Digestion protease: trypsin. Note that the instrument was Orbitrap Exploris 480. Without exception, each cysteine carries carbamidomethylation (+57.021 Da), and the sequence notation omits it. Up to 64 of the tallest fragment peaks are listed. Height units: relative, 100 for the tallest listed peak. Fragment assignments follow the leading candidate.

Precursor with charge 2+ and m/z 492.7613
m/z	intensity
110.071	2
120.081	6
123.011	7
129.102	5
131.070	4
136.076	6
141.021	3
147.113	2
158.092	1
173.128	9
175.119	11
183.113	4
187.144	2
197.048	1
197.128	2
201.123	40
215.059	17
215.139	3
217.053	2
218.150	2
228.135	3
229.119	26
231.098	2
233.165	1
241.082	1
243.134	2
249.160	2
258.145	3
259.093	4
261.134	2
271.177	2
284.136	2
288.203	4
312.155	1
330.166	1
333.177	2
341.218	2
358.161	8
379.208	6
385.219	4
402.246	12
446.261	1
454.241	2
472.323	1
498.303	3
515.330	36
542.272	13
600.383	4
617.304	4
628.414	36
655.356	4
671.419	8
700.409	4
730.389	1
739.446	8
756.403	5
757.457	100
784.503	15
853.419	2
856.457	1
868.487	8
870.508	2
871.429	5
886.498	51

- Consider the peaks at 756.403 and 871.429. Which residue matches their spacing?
  Difference 115.026, in line with aspartate (D) (residue mass 115.027).

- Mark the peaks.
  y1: 175.119
y4: 542.272
y5: 655.356
y6: 756.403
y7: 871.429
b2: 229.119
b3: 330.166
y1-NH3: 158.092
y7-H2O: 853.419
b3-H2O: 312.155
a2: 201.123
immonium F: 120.081
immonium Y: 136.076

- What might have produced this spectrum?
  LDTIGFYR (almost certain, 99%)

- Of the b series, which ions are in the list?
  b2 and b3.

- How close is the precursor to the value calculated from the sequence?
  Since the calculated m/z is 492.7611, the error works out to +0.4 ppm.